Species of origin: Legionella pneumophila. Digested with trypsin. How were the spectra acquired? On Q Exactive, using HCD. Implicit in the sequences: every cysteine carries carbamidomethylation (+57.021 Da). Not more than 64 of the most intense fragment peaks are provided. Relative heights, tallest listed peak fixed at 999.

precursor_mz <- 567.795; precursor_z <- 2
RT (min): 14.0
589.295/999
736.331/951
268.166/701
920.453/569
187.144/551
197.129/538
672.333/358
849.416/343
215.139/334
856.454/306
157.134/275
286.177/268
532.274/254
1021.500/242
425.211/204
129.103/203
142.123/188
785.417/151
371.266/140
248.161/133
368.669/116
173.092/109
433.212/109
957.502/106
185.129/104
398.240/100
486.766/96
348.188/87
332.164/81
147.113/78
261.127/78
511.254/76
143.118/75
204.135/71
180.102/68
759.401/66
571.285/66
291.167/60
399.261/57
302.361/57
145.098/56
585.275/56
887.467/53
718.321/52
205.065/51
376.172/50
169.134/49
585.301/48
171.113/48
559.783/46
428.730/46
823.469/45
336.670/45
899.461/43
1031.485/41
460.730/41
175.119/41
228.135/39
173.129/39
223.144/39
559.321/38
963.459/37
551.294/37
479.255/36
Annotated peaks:
| m/z | ion |
|---|---|
| 147.113 | y1 |
| 204.135 | y2 |
| 291.167 | y3 |
| 348.188 | y4 |
| 532.274 | y6 |
| 589.295 | y7 |
| 736.331 | y8 |
| 368.669 | y8^2 |
| 849.416 | y9 |
| 425.211 | y9^2 |
| 920.453 | y10 |
| 460.730 | y10^2 |
| 1021.500 | y11 |
| 511.254 | y11^2 |
| 215.139 | b2 |
| 286.177 | b3 |
| 399.261 | b4 |
| 129.103 | y1-18 |
| 571.285 | y7-18 |
| 672.333 | y8-64 |
| 718.321 | y8-18 |
| 336.670 | y8-64^2 |
| 785.417 | y9-64 |
| 856.454 | y10-64 |
| 428.730 | y10-64^2 |
| 957.502 | y11-64 |
| 479.255 | y11-64^2 |
| 197.129 | b2-18 |
| 268.166 | b3-18 |
| 187.144 | a2 |
| 371.266 | a4 |
| 145.098 | internal-TA-28 |
| 157.134 | internal-AI-28 |
| 173.092 | internal-TA |
| 185.129 | internal-AI |
| 205.065 | internal-M[Oxidation]G |
| 261.127 | internal-IM[Oxidation] |
| 332.164 | internal-AIM[Oxidation] |
| 433.212 | internal-TAIM[Oxidation] |
Best match: ITAIM[Oxidation]GPSGSGK (very high)
Modifications: oxidation on M5 | Formula: C47H83N13O17S | Cleavages seen: 10 of 11 | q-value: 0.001 | Residues the ladder does not order: P7-S8